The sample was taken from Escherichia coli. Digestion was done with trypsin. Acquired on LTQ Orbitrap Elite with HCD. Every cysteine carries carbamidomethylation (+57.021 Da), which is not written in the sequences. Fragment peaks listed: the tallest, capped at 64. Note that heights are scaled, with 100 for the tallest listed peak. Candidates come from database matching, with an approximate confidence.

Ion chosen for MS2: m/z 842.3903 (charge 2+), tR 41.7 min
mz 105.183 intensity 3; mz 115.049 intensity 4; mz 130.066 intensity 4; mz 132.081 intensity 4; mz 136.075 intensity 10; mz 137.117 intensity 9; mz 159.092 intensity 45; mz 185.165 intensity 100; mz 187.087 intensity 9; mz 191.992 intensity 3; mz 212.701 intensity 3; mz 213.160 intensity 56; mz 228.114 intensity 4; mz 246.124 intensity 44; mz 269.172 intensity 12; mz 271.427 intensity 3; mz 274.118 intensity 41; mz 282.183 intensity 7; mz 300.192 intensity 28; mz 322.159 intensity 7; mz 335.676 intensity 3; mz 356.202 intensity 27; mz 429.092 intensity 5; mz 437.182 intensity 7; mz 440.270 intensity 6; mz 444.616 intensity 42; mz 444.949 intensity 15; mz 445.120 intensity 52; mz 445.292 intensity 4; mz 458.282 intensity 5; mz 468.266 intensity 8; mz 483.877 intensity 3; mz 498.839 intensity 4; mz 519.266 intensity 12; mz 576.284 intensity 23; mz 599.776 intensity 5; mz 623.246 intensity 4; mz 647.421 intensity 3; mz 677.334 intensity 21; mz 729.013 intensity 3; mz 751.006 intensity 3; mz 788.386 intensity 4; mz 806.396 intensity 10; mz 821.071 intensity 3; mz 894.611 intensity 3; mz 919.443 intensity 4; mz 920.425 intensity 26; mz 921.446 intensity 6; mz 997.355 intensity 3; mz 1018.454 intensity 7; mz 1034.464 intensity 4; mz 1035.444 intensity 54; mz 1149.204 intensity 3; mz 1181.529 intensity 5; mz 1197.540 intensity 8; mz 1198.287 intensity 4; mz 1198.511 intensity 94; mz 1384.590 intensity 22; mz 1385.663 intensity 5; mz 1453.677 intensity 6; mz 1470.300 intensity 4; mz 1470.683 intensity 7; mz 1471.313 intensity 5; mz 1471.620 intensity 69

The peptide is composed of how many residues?
14 residues.

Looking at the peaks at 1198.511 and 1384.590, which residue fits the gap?
That is a gap of 186.079, so it matches tryptophan (W) (residue mass 186.079).

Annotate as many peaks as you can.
{"y2": 269.172, "y3": 356.202, "y4": 519.266, "y5": 576.284, "y6": 677.334, "y8": 920.425, "y9": 1035.444, "y10": 1198.511, "y11": 1384.590, "y12": 1471.620, "b2": 213.160, "b3": 300.192, "y1-H2O": 137.117, "b3-H2O": 282.183, "a2": 185.165, "SW-CO internal": 246.124, "SW internal": 274.118, "SWY internal": 437.182, "imm. Y": 136.075, "imm. W": 159.092}

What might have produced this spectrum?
{"LVSWYDNETGYSNK[Label:13C(6)15N(2)]": "99%"}

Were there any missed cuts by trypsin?
There are none.

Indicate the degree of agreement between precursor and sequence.
Theoretical m/z 842.3907; mass error -0.4 ppm.

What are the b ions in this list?
b2 and b3.